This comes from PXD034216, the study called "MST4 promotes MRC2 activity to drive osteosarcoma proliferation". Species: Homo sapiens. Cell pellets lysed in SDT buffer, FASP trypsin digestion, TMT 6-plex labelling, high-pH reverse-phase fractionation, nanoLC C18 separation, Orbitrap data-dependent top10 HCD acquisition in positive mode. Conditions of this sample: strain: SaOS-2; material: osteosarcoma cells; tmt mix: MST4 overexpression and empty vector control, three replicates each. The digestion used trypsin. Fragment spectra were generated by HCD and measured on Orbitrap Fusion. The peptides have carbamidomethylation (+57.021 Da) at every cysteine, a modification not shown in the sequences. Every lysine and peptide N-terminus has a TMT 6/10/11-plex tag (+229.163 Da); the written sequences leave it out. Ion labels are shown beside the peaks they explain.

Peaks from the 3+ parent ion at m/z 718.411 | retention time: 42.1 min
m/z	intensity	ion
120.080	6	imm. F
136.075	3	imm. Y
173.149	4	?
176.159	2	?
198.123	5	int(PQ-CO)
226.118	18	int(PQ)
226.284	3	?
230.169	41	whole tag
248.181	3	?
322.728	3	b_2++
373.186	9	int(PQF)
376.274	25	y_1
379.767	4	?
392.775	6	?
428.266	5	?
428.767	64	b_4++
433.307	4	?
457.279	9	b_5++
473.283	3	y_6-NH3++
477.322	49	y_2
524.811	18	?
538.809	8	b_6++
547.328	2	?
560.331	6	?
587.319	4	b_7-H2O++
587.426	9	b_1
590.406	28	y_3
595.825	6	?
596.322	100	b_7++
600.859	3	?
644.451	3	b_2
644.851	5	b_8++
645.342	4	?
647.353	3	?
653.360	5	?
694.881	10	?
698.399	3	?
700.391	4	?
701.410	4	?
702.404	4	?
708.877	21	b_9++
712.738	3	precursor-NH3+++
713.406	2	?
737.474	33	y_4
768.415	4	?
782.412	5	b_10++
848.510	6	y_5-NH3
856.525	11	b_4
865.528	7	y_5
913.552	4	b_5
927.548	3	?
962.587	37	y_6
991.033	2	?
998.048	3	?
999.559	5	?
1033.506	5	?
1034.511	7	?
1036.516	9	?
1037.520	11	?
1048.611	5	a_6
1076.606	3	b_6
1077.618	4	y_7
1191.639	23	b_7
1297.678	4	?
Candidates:
- KGPDGYDPQFITK (99%)
Bonds covered: 11 of 12
Observed mass: 2152.211 Da